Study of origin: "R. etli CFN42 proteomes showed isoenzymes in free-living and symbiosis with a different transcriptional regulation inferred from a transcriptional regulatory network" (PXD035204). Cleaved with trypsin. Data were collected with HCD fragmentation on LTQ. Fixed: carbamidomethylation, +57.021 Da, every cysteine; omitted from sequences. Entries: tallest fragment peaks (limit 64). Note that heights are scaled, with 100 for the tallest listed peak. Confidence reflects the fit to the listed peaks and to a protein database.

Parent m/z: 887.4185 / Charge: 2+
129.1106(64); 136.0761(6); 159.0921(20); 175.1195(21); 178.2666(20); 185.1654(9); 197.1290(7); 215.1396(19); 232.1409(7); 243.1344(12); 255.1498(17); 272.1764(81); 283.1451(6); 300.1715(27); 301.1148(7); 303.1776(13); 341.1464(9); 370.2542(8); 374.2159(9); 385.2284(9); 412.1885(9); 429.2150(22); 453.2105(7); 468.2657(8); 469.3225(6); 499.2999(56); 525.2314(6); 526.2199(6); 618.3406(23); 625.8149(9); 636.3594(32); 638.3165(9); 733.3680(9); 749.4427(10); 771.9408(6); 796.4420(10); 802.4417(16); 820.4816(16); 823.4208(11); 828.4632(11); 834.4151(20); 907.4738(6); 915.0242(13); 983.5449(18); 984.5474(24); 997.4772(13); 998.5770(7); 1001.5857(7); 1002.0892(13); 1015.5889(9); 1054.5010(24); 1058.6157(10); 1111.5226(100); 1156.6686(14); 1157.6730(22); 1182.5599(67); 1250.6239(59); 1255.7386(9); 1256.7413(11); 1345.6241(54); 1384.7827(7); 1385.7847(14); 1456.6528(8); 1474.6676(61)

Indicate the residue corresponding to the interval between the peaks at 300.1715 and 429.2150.
That is a gap of 129.0435, so it matches glutamate (E) (residue mass 129.0426).

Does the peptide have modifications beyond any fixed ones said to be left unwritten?
Modifications to report: none.

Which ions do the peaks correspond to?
[(136.0761, "imm Y"), (159.0921, "imm W"), (175.1195, "y1"), (215.1396, "int IE-CO"), (243.1344, "int IE"), (272.1764, "a2"), (300.1715, "b2"), (303.1776, "y2"), (374.2159, "y3"), (429.2150, "b3"), (618.3406, "y5"), (733.3680, "y6"), (834.4151, "y7"), (997.4772, "y8"), (1054.5010, "y9"), (1111.5226, "y10"), (1182.5599, "y11"), (1345.6241, "y12"), (1456.6528, "y13-H2O"), (1474.6676, "y13")]

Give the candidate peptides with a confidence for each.
WIEYAGGYTDMLAQR
Confidence: 0.99

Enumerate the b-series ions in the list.
b2 and b3.

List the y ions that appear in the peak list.
y1, y2, y3, y5, y6, y7, y8, y9, y10, y11, y12 and y13.

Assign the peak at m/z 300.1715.
m/z 300.1715 is due to b2, that is, the first 2 residues (WI), charge 1+.